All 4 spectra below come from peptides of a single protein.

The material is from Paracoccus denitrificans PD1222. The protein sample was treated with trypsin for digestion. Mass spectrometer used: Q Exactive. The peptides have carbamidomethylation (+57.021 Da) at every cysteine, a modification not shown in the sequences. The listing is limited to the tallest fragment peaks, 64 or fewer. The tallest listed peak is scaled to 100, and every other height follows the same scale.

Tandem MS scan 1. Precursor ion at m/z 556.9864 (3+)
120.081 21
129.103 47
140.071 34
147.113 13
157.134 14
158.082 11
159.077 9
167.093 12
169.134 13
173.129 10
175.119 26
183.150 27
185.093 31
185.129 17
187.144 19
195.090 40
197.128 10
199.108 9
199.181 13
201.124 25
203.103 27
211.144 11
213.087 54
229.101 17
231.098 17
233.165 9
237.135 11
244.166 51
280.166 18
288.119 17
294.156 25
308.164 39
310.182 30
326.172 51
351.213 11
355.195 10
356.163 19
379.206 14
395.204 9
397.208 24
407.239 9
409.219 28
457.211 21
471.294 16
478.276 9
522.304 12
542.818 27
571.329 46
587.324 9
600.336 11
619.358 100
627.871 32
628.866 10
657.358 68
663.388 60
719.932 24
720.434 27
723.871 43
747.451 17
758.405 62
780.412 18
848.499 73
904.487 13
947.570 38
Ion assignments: y1 175.119 | y3 409.219 | y4 522.304 | y5 619.358 | y5^2 310.182 | y6 747.451 | y7 848.499 | y8 947.570 | y9^2 542.818 | y10^2 571.329 | y11^2 627.871 | y12^2 663.388 | y13^2 719.932 | b2 231.098 | b2-H2O 213.087 | b3-H2O 326.172 | b4-H2O 397.208 | b9-H2O 904.487 | a2 203.103 | int. LA-CO 157.134 | int. GH-CO 167.093 | int. VT-CO 173.129 | int. PI-CO 183.150 | int. LA 185.129 | int. GH 195.090 | int. VT 201.124 | int. PI 211.144 | int. HV 237.135 | int. GHV 294.156 | int. GHVT 395.204 | int. LGHV 407.239 | imm(F) 120.081 | y13^2 13C 720.434
Match: ETLALGHVTKPIFSR
ID confidence: confident

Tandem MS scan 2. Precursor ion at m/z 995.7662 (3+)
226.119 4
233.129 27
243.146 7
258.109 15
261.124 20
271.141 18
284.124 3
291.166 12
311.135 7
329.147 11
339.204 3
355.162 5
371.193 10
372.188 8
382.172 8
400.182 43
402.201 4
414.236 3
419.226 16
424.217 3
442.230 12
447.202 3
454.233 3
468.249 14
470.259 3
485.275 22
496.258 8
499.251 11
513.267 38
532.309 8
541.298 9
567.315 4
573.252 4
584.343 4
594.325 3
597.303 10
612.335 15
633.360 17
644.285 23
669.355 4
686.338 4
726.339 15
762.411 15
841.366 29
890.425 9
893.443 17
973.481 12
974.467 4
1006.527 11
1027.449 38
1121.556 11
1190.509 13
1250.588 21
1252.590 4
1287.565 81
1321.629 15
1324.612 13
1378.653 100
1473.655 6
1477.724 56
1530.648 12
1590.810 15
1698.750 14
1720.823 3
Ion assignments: y4 496.258 | y5 597.303 | y6 726.339 | y7 841.366 | y8 1027.449 | y9 1190.509 | y10 1287.565 | y10^2 644.285 | y12 1473.655 | y13 1530.648 | b5 573.252 | b6 686.338 | b7^2 372.188 | b8 890.425 | b12 1324.612 | b16 1698.750 | y6-NH3^2 355.162 | b2-H2O 226.119 | b9-H2O 973.481 | int. GEP 284.124 | int. PYW 447.202
Match: DKAEELGFTFADMGGEPYWDETSAYR
ID confidence: confident
Probably co-isolated: AAGAEIVGAEDLMETIQSGK (2+), giving b4 271.141 | y3 291.166 | b5 400.182 | y4 419.226 | b6 513.267 | y5 532.309 | b7 612.335 | y6 633.360 | b8 669.355 | y8 893.443 | y9 1006.527 | y10 1121.556 | y11 1250.588 | y12 1321.629 | y13 1378.653 | y14 1477.724 | y15 1590.810

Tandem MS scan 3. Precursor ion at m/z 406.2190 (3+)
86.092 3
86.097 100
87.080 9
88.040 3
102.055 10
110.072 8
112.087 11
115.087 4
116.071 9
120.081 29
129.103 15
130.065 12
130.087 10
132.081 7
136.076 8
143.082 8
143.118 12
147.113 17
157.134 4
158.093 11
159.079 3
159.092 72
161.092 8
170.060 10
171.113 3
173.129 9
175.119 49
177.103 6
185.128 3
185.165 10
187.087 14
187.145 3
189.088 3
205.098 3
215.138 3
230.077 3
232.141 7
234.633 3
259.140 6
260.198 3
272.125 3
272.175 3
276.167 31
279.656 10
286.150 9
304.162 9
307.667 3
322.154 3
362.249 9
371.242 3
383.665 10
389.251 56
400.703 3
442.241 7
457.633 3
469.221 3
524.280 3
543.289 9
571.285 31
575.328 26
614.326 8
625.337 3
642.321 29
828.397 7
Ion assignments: y1 175.119 | y2 276.167 | y3 389.251 | y4 575.328 | b2 171.113 | b4 442.241 | b5 571.285 | b6 642.321 | b7 828.397 | y1-NH3 158.093 | y2-NH3 259.140 | y3-H2O 371.242 | y4-NH3^2 279.656 | a2 143.118 | a5 543.289 | a6 614.326 | int. LT-CO 187.145 | int. LT 215.138 | imm(L/I) 86.097 | imm(D) 88.040 | imm(E) 102.055 | imm(R-NH3) 112.087 | imm(W) 159.092
Match: AVRDEAWLTR
ID confidence: confident

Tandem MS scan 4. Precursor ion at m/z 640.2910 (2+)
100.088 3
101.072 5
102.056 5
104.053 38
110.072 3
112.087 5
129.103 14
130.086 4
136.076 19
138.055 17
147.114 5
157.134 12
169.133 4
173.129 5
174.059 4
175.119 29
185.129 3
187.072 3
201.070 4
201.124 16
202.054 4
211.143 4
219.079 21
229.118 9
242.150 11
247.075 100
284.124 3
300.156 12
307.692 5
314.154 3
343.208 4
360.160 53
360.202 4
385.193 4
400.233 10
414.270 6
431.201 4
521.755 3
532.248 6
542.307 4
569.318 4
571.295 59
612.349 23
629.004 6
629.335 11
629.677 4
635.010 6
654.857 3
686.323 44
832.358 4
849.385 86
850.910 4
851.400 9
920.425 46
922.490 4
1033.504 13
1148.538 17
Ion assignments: y1 175.119 | y3 343.208 | y4 400.233 | y6 571.295 | y7 686.323 | y8 849.385 | y9 920.425 | y10 1033.504 | y11 1148.538 | b2 247.075 | b3 360.160 | b4 431.201 | y8-NH3 832.358 | a2 219.079 | int. LA-CO 157.134 | int. LA 185.129 | int. DL-CO 201.124 | int. DL 229.118 | int. DLA 300.156 | imm(M) 104.053 | imm(R-NH3) 112.087 | imm(Y) 136.076
Match: MDLAYDGNGPAR
ID confidence: confident

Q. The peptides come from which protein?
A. Glutathionylspermidine synthase (Pden_1247, A1B1F8).

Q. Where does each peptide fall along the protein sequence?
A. DKAEELGFTFADMGGEPYWDETSAYR (14-39), AVRDEAWLTR (67-76), MDLAYDGNGPAR (102-113), ETLALGHVTKPIFSR (313-327).

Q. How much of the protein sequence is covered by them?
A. 15% (63 of 407 residues).